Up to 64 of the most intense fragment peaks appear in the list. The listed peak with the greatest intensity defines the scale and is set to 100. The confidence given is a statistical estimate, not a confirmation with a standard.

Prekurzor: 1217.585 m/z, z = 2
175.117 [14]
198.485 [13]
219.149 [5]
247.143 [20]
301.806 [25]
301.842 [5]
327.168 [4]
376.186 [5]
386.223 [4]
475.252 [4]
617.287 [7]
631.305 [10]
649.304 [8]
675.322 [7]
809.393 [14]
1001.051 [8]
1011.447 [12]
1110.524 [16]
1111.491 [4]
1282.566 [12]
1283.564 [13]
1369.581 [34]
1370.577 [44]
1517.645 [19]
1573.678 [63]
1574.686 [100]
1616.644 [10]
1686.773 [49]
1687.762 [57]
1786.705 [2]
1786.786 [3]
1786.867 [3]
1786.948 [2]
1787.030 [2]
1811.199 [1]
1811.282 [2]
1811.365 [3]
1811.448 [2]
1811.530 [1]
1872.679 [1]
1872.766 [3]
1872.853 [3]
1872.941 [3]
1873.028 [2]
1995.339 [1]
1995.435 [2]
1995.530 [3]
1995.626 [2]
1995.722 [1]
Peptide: VFLDSSVIGFSGDVSDMQFLDR
Assignment confidence: 99%
Close rivals: none in contention
Calculated monoisotopic mass: 2433.1522 Da
Share of listed intensity explained: 77%
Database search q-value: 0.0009
Source protein: Proteasome subunit beta (SMACR_00313, A0A8S9A878)
Location: 76-97
Organism: Sordaria macrospora
Observed mass: 2433.155 Da
Annotation: y(1) (175.117) | a(2) (219.149) | b(2) (247.143) | FLD internal (376.186) | b(4) (475.252) | b(6)-H2O (631.305) | b(6) (649.304) | y(6) (809.393) | y(8) (1011.447) | y(9) (1110.524) | y(11) (1282.566) | y(11) 13C (1283.564) | y(12) (1369.581) | y(12) 13C (1370.577) | y(14) (1573.678) | y(14) 13C (1574.686) | y(15) (1686.773) | y(15) 13C (1687.762) | y(17) (1872.853)

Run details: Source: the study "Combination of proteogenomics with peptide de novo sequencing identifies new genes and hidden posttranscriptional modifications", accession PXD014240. Source species: Sordaria macrospora. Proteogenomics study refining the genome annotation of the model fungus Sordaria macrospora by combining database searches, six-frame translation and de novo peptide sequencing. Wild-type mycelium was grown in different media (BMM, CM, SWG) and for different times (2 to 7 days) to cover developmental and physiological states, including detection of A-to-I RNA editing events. Sample details: strain: R19027 (wild type); genotype: wild type; genome: PRJNA391581; material: mycelium; time: 7 days; medium: BMM liquid medium; method: trypsin digestion, pH 8. Cleaved with trypsin.